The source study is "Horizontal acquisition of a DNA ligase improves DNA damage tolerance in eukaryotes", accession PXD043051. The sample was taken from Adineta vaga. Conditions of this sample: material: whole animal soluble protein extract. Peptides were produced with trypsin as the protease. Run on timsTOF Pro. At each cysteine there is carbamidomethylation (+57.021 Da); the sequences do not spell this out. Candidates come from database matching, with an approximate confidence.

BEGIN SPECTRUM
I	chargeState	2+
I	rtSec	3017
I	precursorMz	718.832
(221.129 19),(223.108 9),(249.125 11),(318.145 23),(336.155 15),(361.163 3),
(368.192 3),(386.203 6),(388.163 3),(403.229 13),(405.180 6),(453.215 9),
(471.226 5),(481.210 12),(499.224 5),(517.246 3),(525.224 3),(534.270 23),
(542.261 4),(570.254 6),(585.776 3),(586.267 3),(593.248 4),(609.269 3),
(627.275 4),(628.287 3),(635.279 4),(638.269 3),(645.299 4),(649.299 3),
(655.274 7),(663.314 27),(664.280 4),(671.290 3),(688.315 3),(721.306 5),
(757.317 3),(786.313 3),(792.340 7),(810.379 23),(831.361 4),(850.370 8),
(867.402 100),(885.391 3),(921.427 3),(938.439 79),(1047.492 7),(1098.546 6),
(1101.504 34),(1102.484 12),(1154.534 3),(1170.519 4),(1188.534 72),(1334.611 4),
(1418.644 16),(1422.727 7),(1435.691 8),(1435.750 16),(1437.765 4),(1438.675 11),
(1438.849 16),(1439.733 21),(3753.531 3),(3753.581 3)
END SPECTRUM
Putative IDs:
1. TFSYAGFEMQQK (99%)
Modifications: none
Theoretical neutral mass: 1435.6442 Da
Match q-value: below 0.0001
Residues whose order the peaks leave open: T1-F2, Q10-K12
Peak labels: 221.129 a2, 249.125 b2, 318.145 b3-H2O, 336.155 b3, 386.203 y3-NH3, 388.163 int MQQ, 403.229 y3, 481.210 b4-H2O, 517.246 y4-NH3, 534.270 y4, 542.261 a5, 570.254 b5, 609.269 b6-H2O, 627.275 b6, 645.299 y5-H2O, 663.314 y5, 810.379 y6, 850.370 y7-NH3, 867.402 y7, 938.439 y8, 1101.504 y9, 1170.519 y10-H2O, 1188.534 y10